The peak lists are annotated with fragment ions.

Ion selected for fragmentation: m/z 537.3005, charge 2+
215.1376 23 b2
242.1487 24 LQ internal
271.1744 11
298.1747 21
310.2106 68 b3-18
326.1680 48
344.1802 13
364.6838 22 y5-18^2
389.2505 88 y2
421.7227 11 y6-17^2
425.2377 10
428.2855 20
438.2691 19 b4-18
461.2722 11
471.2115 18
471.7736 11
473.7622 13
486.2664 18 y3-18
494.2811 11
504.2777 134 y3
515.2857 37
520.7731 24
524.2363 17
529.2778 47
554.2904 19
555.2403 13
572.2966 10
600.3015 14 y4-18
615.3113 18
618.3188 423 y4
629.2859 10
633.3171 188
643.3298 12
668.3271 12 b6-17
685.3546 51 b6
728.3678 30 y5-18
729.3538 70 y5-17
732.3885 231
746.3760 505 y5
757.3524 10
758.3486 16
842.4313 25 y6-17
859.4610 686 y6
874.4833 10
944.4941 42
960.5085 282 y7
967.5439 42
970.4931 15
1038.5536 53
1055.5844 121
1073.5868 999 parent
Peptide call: LTLQNDK(hib)R (prob. 0.90)
Elemental formula: C45H80N14O16; Monoisotopic mass: 1072.5877 Da; Precursor error: -1.1 ppm; Explained intensity: 76%; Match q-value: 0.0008; Protein match: Phospholipid scramblase 2 (Plscr2, Q9DCW2); Residues: 215-222; Order not shown by the fragments: K7-R8

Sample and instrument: The sample was prepared from Mus musculus. Recorded for this sample: material: kidney. Peptides were produced with trypsin as the protease. MS/MS acquired on timsTOF Pro. Peaks come from MaxQuant's processed lists, in which most multiply charged fragments are given as 1+.